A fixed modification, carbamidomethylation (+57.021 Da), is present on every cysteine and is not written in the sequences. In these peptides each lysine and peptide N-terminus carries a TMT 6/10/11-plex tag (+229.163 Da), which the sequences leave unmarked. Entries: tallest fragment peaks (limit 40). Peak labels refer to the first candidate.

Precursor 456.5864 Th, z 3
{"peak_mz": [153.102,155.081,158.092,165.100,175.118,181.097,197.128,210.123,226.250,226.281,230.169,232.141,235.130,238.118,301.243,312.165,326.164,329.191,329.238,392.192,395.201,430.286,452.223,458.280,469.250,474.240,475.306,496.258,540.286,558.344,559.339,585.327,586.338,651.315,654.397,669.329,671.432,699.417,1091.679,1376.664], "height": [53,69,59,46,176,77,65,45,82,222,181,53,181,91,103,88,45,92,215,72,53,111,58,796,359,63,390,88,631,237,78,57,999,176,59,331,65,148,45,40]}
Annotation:
586.338 → b3
458.280 → b2
540.286 → y6
469.250 → y5
669.329 → y7
558.344 → a3
329.238 → b1
235.130 → y5^2
230.169 → whole tag
175.118 → y1
651.315 → y7-H2O
699.417 → b4
430.286 → a2
301.243 → a1
329.191 → y3
238.118 → internal-GT(-h2o)P
312.165 → y3-NH3
181.097 → internal-T(-h2o)P
155.081 → internal-PG
671.432 → a4
158.092 → y1-NH3
452.223 → y5-NH3
395.201 → y4-NH3
232.141 → y2
153.102 → internal-T(-h2o)P-CO
165.100 → y3^2
326.164 → y7-H2O^2
Candidates:
1. VEQIEAGT(-h2o)PGR - 90%
Mods: dehydration on T8; Elemental formula: C56[13C]4H99N16[15N]O19; Calculated monoisotopic mass: 1366.7408 Da; Mass error: -2.5 ppm; Explained intensity: 81%; Protein match: Thioredoxin reductase 1, cytoplasmic (TXNRD1, Q16881); Residues: 406-416; Order not fixed by the main ion series: G7-T8

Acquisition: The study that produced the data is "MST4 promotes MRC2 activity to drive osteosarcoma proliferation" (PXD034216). The sample analysed here came from Homo sapiens. The sample: strain: SaOS-2; material: osteosarcoma cells; tmt mix: MST4 overexpression and empty vector control, three replicates each. The digesting enzyme was trypsin. The measurements used Orbitrap Fusion as the mass spectrometer and HCD for fragmentation.